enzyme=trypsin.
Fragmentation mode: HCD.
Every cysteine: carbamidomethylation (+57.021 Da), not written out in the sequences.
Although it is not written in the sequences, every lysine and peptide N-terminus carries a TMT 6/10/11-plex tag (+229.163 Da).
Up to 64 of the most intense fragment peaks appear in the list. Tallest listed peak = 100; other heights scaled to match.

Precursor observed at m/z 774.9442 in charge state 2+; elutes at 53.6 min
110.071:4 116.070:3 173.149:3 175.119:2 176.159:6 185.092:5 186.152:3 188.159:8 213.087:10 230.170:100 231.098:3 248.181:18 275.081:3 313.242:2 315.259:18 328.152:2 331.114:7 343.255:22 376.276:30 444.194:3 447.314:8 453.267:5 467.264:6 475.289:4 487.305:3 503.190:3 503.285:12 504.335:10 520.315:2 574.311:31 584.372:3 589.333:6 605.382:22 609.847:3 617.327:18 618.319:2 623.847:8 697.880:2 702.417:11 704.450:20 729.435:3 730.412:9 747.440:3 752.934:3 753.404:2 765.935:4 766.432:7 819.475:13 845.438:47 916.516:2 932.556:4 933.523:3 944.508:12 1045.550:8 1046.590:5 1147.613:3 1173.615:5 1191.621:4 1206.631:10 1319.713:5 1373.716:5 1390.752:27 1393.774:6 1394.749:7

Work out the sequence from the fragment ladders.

The precursor m/z of 774.9442 at charge 2+ translates to a neutral mass of 1547.874 Da.

Stepping through the y ions from the C-terminus, beginning from water plus a proton (19.018):
y1 376.276: +357.258 = K(+229.16)
y2 504.335: +128.059 = Q
y3 605.382: +101.047 = T
y4 704.450: +99.068 = V
y5 819.475: +115.025 = D
y6 932.556: +113.081 = L/I
y8 1206.631: +274.075 = a gap that fits C(+57.02) + N (order open)
Remainder from the last y ion to MH+: 342.25 = L/I with the terminal +229.16

b series, read from the N-terminus, beginning at a proton (1.007):
b1 343.255: +342.248 = L/I with the terminal +229.16
b2 503.285: +160.030 = C(+57.02)
b3 617.327: +114.042 = N
b4 730.412: +113.085 = L/I
b5 845.438: +115.026 = D
b6 944.508: +99.070 = V
b7 1045.550: +101.042 = T
b8 1173.615: +128.065 = Q
Subtract the last b ion from the whole peptide (MH+, less water): 357.26 = K(+229.16)

Matched to LCNIDVTQK, 1547.875 Da calc. Telling L from I takes more than these masses.

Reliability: confident
Assignments:
230.170  cleaved tag
275.081  int. CN
315.259  a1
343.255  b1
376.276  y1
475.289  a2
487.305  y2-17
503.190  int. CNID
503.285  b2
504.335  y2
589.333  a3
605.382  y3
617.327  b3
702.417  a4
704.450  y4
730.412  b4
765.935  precursor-18^2
766.432  precursor-17^2
819.475  y5
845.438  b5
916.516  a6
932.556  y6
944.508  b6
1045.550  b7
1173.615  b8
1206.631  y8